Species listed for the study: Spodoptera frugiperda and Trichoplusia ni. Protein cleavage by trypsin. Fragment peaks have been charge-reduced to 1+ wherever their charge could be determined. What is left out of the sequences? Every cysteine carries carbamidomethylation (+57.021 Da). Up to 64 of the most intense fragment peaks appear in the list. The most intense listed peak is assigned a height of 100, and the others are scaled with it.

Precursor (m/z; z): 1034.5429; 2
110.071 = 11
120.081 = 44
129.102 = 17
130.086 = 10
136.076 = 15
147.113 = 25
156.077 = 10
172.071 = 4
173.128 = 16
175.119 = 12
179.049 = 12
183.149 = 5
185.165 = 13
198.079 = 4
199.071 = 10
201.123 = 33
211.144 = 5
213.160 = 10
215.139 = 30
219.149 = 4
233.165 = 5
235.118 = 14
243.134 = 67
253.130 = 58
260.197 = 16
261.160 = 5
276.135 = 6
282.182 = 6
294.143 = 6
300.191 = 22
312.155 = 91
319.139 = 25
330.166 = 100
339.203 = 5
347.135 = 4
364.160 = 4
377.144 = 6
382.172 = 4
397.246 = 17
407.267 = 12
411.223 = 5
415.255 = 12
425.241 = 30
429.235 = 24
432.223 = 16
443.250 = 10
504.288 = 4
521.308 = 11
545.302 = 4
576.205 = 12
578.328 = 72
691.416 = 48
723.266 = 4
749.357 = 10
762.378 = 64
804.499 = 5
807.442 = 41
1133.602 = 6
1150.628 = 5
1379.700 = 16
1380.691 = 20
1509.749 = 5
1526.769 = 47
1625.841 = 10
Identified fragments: {"y1 +K": 147.113, "y2 +L": 260.197, "y3 +F": 407.267, "y4 +N": 521.308, "y5 +G": 578.328, "y6 +I": 691.416, "y7 +I": 804.499, "y9 +W(diox)Q": 1150.628, "y11 +ND": 1379.700, "y12 +F": 1526.769, "y13 +V": 1625.841, "b2 +LE": 243.134, "b3 +S": 330.166, "b4 +L": 443.250, "y1-H2O": 129.102, "y1-NH3": 130.086, "y4-NH3": 504.288, "y9-NH3": 1133.602, "y12-NH3": 1509.749, "b3-H2O": 312.155, "b4-H2O": 425.241, "a2": 215.139, "a4": 415.255, "internal GN": 172.071, "internal SL-CO": 173.128, "internal LV-CO": 185.165, "internal SL": 201.123, "internal LV": 213.160, "internal FL-CO": 233.165, "internal FL": 261.160, "internal SLV-H2O": 282.182, "internal SLV": 300.191, "internal GNF": 319.139, "internal W(diox)Q": 347.135, "internal FND": 377.144, "internal ESLV": 429.235, "internal IGNF": 432.223, "internal NDW(diox)Q": 576.205, "immonium F": 120.081}
Best match: LESLVFNDW(diox)QIIGNFLK 90%
Mass error: +1.7 ppm
Matched intensity: 72%
Bond coverage: 13 of 16
Measured neutral mass: 2067.071 Da
Order not fixed by the main ion series: L1-E2, N7-D8, W9-Q10